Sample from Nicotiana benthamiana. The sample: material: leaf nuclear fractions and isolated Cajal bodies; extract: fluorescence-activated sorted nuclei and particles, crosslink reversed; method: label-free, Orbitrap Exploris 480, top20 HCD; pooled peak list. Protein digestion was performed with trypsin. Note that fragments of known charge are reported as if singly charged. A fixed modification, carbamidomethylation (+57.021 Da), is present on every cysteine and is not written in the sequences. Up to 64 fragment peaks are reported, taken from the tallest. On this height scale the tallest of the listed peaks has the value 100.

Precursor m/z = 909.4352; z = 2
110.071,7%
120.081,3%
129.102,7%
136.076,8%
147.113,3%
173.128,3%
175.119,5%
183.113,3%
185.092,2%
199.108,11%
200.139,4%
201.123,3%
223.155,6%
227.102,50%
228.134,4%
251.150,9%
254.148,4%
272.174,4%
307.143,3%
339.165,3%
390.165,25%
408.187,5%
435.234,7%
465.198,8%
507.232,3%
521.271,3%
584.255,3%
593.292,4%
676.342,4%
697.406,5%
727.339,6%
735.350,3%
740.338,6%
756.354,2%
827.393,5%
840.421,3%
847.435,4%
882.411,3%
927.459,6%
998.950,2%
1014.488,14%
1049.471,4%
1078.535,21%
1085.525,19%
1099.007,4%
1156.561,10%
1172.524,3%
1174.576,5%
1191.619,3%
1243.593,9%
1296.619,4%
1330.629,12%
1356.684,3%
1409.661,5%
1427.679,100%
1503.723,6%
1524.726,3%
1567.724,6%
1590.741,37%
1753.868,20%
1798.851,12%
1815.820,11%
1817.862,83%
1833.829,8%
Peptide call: HLDM(+15.99)NLPVFLDCTAR (90%)
Molecular formula: C78H124N22O24S2
Share of listed intensity explained: 27%
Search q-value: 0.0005
Observed mass: 1816.856 Da
Fragment annotation:
110.071	immonium H
120.081	immonium F
175.119	y1
223.155	a2
251.150	b2
507.232	y4
676.342	b6-CH4SO
727.339	b12-H2O^2
735.350	y6
740.338	b6
882.411	y7
1078.535	y9
1191.619	y10
1503.723	y13-CH4SO
1567.724	y13
1817.862	precursor